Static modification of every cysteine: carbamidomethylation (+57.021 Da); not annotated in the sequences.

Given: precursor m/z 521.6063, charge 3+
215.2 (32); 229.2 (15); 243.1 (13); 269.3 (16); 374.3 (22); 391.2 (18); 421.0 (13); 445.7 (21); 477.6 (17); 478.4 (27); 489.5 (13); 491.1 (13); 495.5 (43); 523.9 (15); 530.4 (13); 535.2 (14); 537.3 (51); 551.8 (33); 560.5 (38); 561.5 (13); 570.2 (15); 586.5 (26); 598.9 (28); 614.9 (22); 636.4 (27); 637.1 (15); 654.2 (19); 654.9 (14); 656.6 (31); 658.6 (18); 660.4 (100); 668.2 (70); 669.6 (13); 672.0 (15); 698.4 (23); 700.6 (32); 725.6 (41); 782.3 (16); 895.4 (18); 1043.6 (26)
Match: LDYKFDLMYAKR
Estimated probability: 0.99
Not ruled out: none
Precursor error: +0.5 ppm
Bond coverage: 7 of 11
Observed mass: 1561.797 Da
Labelled peaks: 229.2 = b2+, 269.3 = y4++, 374.3 = y3+, 445.7 = y10+++, 537.3 = y4+, 586.5 = y9++ or b9-H2O++, 668.2 = y5+ or y10++, 725.6 = y11++, 782.3 = b6+, 895.4 = b7+, 1043.6 = y8+

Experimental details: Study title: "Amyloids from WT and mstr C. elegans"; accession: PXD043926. Biological source: Caenorhabditis elegans. Sample conditions: strain: N2; genotype: wild type; material: whole worms; time: young adult; extract: amyloid enrichment (water-recovered, NaCl-precipitated insoluble fraction). The proteins were cleaved with trypsin. MS instrument: Orbitrap Fusion Lumos | fragmentation: HCD. The fragment scans are low resolution (about ±0.5 m/z).